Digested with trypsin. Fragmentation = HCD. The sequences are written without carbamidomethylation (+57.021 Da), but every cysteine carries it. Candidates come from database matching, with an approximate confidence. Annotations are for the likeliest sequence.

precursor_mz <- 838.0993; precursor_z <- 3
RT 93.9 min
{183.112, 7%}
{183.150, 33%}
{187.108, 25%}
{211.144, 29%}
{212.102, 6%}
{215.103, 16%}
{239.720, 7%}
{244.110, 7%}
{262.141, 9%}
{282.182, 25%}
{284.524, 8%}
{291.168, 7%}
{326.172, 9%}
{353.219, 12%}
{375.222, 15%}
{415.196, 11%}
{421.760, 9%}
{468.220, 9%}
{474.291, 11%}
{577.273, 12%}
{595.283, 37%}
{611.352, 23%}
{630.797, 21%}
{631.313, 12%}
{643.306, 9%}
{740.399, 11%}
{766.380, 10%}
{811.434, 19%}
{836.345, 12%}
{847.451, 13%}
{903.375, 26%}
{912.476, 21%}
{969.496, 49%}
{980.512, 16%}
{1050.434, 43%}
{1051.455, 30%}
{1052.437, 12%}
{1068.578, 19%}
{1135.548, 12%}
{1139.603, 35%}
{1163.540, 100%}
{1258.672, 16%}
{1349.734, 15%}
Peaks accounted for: {"262.14": "y2", "375.22": "y3", "474.29": "y4", "611.35": "y5", "740.40": "y6", "811.43": "y7", "912.48": "y8", "969.50": "y9", "1068.58": "y10", "1139.60": "y11", "1349.73": "y13", "215.10": "b2", "903.38": "b7", "1050.43": "b8", "1163.54": "b9", "630.80": "b10++", "187.11": "a2", "183.15": "LP-CO internal", "211.14": "LP internal", "282.18": "PIA internal"}
Plausible peptides: {"DVFSWHMFLPIAVGTAEHVLDK": "99%"}
Mods: none
Precursor error: +5.6 ppm
Matched intensity: 66%
Backbone bonds with an ion: 15 of 21
Precursor neutral mass: 2511.276 Da
Residues the ladder does not order: D1-V2, F3-M7, D21-K22